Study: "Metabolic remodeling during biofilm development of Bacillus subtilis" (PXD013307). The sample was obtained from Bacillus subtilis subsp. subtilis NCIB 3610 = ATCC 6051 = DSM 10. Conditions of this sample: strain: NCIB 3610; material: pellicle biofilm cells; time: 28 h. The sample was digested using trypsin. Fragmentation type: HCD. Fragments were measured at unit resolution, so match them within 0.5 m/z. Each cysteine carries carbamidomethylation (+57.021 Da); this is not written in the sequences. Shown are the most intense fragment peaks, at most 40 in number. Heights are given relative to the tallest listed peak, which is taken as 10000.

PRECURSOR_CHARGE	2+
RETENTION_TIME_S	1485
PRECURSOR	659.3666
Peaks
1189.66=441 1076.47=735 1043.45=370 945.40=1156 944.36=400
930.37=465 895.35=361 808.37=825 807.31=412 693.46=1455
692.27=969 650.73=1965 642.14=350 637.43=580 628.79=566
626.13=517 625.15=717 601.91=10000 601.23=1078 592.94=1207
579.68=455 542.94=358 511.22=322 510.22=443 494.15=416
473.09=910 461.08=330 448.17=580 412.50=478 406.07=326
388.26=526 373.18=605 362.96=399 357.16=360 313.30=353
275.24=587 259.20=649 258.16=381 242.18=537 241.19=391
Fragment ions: 275.24 y2, 388.26 y3, 1076.47 y9, 1189.66 y10, 242.18 b2, 357.16 b3, 930.37 b8, 1043.45 b9, 258.16 y2-17, 601.23 y5-17
Best match: KLDLTEDDIKK (95%)
Chemical formula: C57H100N14O21 | Theoretical neutral mass: 1316.7187 Da | Precursor error: -0.1 ppm | Matched intensity: 16% | Protein match: Penicillin-binding protein 3 (pbpC, P42971) | Residues: 200-210 | Residues whose order the peaks leave open: L4-D8